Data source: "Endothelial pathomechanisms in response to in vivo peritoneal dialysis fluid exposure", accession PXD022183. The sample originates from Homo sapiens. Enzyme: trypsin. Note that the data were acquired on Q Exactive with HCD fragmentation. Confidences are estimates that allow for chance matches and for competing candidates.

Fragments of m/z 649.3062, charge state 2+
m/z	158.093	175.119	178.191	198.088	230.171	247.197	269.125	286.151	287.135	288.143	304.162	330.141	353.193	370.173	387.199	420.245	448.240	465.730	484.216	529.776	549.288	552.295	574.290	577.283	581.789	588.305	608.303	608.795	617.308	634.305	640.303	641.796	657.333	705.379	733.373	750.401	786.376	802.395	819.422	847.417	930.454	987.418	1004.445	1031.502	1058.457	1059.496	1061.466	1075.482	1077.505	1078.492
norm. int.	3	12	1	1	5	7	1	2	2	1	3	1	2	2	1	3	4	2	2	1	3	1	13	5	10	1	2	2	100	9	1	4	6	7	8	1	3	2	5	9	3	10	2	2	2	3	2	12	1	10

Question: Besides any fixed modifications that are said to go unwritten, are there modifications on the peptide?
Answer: Yes. Present: a TMT 6/10/11-plex tag on the N-terminus, dioxidation on W1 and oxidation on M6.

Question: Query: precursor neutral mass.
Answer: Subtract 1.00728 from the m/z and multiply the result by 2: 1296.598 Da.

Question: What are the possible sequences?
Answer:
1. (+229.16)-W(+31.99)EGVNM(+15.99)ER (0.90)

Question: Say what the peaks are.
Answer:
175.119: y(1)
304.162: y(2)
448.240: b(1)
577.283: b(2)
634.305: b(3)
733.373: b(4)
847.417: b(5)
158.093: y(1)-NH3
286.151: y(2)-H2O
287.135: y(2)-NH3
387.199: y(3)-CH4SO
657.333: y(6)-CH4SO
786.376: y(7)-CH4SO
930.454: b(6)-CH4SO
1059.496: b(7)-CH4SO
420.245: a(1)
549.288: a(2)
705.379: a(4)
819.422: a(5)
617.308: precursor-CH4SO^2+
640.303: precursor-H2O^2+
230.171: whole tag

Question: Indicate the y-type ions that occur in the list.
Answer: y1 and y2.

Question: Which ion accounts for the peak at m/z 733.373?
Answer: m/z 733.373 is assigned as b(4), that is, the first 4 residues (WEGV), charge 1+.

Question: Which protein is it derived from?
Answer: Electron transfer flavoprotein-ubiquinone oxidoreductase, mitochondrial (ETFDH, Q16134), residues 57 to 64.

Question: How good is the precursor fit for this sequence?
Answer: The m/z should be 649.3058 in theory, so the error is +0.5 ppm.